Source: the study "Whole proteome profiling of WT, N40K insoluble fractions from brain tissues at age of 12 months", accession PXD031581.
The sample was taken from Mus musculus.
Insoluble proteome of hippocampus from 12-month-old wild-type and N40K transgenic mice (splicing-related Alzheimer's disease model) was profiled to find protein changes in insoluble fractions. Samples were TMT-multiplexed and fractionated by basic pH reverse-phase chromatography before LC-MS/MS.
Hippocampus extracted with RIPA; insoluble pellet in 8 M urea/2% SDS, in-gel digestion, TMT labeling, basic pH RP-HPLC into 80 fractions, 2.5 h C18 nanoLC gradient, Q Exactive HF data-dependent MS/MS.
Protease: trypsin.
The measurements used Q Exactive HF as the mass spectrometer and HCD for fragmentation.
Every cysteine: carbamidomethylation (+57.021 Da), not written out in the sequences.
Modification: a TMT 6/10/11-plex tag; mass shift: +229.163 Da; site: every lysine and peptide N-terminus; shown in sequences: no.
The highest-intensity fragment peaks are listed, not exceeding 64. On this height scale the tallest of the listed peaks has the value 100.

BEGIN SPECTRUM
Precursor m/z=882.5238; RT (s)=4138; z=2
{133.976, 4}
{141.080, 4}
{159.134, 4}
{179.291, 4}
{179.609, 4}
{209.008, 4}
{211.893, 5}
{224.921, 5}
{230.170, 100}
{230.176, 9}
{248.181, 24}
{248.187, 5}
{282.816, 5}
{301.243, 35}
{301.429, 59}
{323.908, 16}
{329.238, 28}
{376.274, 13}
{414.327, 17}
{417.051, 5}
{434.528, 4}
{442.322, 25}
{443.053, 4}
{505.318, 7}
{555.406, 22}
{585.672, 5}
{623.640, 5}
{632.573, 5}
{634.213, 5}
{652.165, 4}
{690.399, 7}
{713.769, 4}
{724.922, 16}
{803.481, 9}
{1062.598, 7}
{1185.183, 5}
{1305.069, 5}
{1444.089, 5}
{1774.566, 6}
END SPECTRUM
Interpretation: VILM[Oxidation]SATLNAEK
Match probability: 99%
Modified residues: oxidation on M4; Calculated mass: 1763.0269 Da; Error: +3.5 ppm; Intensity explained: 54%; Cleavages seen: 8 of 11; From protein: ATP-dependent DNA/RNA helicase DHX36 (Dhx36, Q8VHK9); Precursor neutral mass: 1763.033 Da; Order not shown by the fragments: S5-T7, N9-A10
Fragment matches: 230.170 is whole tag; 301.243 is a1; 329.238 is b1; 376.274 is y1; 414.327 is a2; 442.322 is b2; 505.318 is y2; 555.406 is b3; 690.399 is y4; 803.481 is y5; 1062.598 is y8